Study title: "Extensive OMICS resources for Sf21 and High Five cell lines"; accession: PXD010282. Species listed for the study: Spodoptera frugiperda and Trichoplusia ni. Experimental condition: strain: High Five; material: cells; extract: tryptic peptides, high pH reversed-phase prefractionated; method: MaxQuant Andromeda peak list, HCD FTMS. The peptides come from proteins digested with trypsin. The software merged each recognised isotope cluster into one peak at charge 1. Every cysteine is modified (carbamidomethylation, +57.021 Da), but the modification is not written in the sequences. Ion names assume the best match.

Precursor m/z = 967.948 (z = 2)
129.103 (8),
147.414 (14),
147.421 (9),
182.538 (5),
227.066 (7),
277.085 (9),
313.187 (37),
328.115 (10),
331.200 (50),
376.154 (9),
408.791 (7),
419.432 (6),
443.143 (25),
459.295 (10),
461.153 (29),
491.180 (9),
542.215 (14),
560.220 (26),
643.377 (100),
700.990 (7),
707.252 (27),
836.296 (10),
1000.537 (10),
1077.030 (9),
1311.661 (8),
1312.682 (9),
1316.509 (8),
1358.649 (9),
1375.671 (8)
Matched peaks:
m/z 331.20: y3 +PSK
m/z 459.30: y4 +K
m/z 643.38: y6 +PS
m/z 1000.54: y9 +DEI
m/z 1375.67: y12 +M(ox)EV
m/z 461.15: b4
m/z 560.22: b5 +V
m/z 707.25: b6 +M(ox)
m/z 836.30: b7 +E
m/z 129.10: y1-H2O
m/z 313.19: y3-H2O
m/z 1358.65: y12-NH3
m/z 227.07: b2-H2O
m/z 328.12: b3-H2O
m/z 443.14: b4-H2O
m/z 542.22: b5-H2O
m/z 277.09: int. M(ox)E
m/z 376.15: int. VM(ox)E
m/z 491.18: int. DVM(ox)E
ID: (ac)-SDTDVM(ox)EVDEIPSKPSK, probability 99%
Mods: acetylation on the N-terminus and oxidation on M6
Molecular formula: C80H131N19O34S
Share of listed intensity explained: 83%
Backbone bonds with an ion: 8 of 16
Order taken from the database: S1-D4, D9-I11, P12-S13, P15-K17